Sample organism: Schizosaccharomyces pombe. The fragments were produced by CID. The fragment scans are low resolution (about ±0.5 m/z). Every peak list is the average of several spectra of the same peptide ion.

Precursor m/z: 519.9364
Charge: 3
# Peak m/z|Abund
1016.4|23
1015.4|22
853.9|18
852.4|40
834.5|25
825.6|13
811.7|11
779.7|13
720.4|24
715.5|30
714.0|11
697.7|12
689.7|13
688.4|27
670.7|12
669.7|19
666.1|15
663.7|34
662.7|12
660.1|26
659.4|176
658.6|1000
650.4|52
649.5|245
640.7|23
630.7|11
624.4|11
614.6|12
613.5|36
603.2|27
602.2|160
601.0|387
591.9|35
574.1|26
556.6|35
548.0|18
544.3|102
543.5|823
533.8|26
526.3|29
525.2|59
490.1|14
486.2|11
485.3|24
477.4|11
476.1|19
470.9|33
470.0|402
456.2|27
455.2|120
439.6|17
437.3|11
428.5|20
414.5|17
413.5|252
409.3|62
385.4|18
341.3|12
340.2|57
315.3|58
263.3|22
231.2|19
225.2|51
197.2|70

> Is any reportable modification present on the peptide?
No, none to report.

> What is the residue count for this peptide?
It has 13 residues.

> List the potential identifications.
EIDDFLHYPLPAK
Certainty: 0.99

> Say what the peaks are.
315.3 -> y3, 525.2 -> y5, 263.3 -> y5 2+, 688.4 -> y6, 413.5 -> y7 2+, 470.0 -> y8 2+, 543.5 -> y9 2+, 601.0 -> y10 2+, 658.6 -> y11 2+, 649.5 -> y11-H2O 2+, 225.2 -> b2-H2O, 340.2 -> b3-H2O, 455.2 -> b4-H2O, 852.4 -> b7-H2O, 456.2 -> b4-H2O 13C

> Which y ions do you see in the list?
y3, y5, y6, y7, y8, y9, y10 and y11.

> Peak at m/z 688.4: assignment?
m/z 688.4 represents y6, namely the last 6 residues (YPLPAK), charge 1+.

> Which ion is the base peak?
The peak at m/z 658.6 belongs to y11 2+, i.e. the last 11 residues (DDFLHYPLPAK), charge 2+.

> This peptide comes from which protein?
Uncharacterized beta-glucan synthesis-associated protein C17G6.11c (SPAC17G6.11c, O13789), residues 142 to 154.